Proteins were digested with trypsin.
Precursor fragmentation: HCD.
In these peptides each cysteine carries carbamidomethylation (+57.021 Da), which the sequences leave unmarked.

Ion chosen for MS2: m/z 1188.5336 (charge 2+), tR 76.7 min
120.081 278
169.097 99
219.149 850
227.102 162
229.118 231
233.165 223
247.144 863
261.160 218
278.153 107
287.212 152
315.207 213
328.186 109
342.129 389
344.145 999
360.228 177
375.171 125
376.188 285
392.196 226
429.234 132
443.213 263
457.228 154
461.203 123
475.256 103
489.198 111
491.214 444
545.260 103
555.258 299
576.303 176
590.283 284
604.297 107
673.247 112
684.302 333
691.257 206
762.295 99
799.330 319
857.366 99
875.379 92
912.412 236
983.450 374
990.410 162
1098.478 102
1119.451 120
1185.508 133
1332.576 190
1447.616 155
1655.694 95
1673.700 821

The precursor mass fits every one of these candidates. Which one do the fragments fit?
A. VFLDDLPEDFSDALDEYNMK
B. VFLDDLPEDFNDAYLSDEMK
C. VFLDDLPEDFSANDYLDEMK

Choice A (VFLDDLPEDFSDALDEYNMK). b and y ions matched in the spectrum: 16 for A, 9 for B and 10 for C.

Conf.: near certain, 99%
Assignments:
imm F	120.081
a2	219.149
internal-PE	227.102
internal-LD	229.118
internal-FL-CO	233.165
b2	247.144
internal-FL	261.160
y2	278.153
internal-PED	342.129
internal-LDD	344.145
b3	360.228
y3-NH3	375.171
internal-FLD	376.188
y3	392.196
internal-LDDL	457.228
b4	475.256
internal-PEDF	489.198
internal-FLDD	491.214
y4	555.258
b5	590.283
y5	684.302
internal-PEDFSD	691.257
y6	799.330
y7	912.412
y8	983.450
y9	1098.478
y10	1185.508
y11	1332.576
y12	1447.616
y14-H2O	1655.694
y14	1673.700